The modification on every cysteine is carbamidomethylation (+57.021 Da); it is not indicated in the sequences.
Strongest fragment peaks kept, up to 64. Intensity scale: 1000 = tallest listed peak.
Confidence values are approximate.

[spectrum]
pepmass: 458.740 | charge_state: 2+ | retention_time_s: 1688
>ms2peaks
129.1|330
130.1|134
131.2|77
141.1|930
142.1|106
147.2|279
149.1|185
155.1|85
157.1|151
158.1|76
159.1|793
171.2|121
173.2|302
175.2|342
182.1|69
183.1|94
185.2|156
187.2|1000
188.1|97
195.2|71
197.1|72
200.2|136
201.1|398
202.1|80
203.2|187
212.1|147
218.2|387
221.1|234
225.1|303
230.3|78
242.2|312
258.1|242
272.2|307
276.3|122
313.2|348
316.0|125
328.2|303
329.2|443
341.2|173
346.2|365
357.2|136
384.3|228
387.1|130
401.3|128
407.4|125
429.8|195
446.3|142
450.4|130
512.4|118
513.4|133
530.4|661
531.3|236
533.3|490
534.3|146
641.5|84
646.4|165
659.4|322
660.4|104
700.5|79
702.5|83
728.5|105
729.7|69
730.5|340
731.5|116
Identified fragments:
  129.1 y1-H2O
  147.2 y1
  159.1 a2
  187.2 b2
  200.2 y2-H2O
  218.2 y2
  258.1 b3
  328.2 y3-H2O
  346.2 y3
  387.1 b4
  513.4 y5-NH3
  530.4 y5
  531.3 y5 iso1
  641.5 y6-H2O
  659.4 y6
  660.4 y6 iso1
  730.5 y7
  731.5 y7 iso1
Possible peptides: {"ADAEALQAK": "99%"}
Modified residues: none | Monoisotopic mass: 915.4662 Da | Intensity explained: 41% | Observed mass: 915.465 Da

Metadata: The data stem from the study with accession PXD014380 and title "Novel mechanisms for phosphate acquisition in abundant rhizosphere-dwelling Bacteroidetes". Source organism: Flavobacterium sp. 316. Cultures in Minimal A medium (glucose) with 1.4 mM or 50 µM KH2PO4, harvested mid-exponential (~18 h); tryptic peptides, nanoLC reversed phase C18 (PepMap), Orbitrap Fusion, HCD with ion trap MS2, label-free quantification (MaxQuant). Sample conditions: strain: DSM2064 (UW101); treatment: phosphate replete; dose: 1.4 mM KH2PO4; medium: Minimal A medium with glucose. Enzyme: trypsin. Spectra were acquired on Orbitrap Fusion ETD. MS2 resolution: low (0.5 m/z tolerance).